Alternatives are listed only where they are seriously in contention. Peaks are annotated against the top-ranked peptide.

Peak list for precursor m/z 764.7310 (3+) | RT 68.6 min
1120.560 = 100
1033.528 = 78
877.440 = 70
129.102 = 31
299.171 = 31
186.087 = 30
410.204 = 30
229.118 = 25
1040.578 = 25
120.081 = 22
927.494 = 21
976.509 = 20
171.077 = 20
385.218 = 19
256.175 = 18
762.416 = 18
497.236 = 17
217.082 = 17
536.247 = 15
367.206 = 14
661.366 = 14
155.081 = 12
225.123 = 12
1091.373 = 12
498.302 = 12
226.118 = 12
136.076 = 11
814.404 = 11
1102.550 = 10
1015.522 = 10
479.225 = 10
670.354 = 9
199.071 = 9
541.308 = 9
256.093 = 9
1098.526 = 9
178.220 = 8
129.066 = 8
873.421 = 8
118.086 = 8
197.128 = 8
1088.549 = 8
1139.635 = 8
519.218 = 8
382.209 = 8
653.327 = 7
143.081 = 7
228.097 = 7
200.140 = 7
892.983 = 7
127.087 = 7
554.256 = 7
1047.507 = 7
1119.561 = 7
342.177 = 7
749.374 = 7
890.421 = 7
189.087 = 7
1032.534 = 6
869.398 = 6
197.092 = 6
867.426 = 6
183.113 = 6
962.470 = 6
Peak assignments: 118.086 (y1) | 183.113 (b2-NH3) | 200.140 (b2) | 229.118 (y2-H2O) | 367.206 (b4-H2O) | 385.218 (b4) | 541.308 (b6) | 653.327 (b7-NH3) | 670.354 (b7) | 814.404 (b9) | 867.426 (y16-H2O++) | 892.983 (b17++) | 927.494 (b10) | 1040.578 (b11) | 1102.550 (y21-NH3++) | 1139.635 (b12)
Suggested sequence: AKNAGVEGSLIVEKIM(+15.99)QSSSEV [fairly high, 90%]
Mods: oxidation on M16
Elemental formula: C96H166N26O36S
Calculated monoisotopic mass: 2291.1679 Da
Precursor error: +1.4 ppm
Intensity explained: 19%
Bonds covered: 10 of 21
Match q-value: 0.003
Protein: 60 kDa heat shock protein, mitochondrial (HSPD1, P10809)
Residues: 480-501
Neutral mass: 2291.171 Da

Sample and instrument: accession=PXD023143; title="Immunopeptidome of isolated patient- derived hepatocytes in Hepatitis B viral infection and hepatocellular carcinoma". Sample from Homo sapiens. Experimental condition: extract: HLA-I bound peptides (immunoprecipitation). Digestion: none; peptides measured without protease treatment. Instrument: Orbitrap Fusion Lumos, HCD.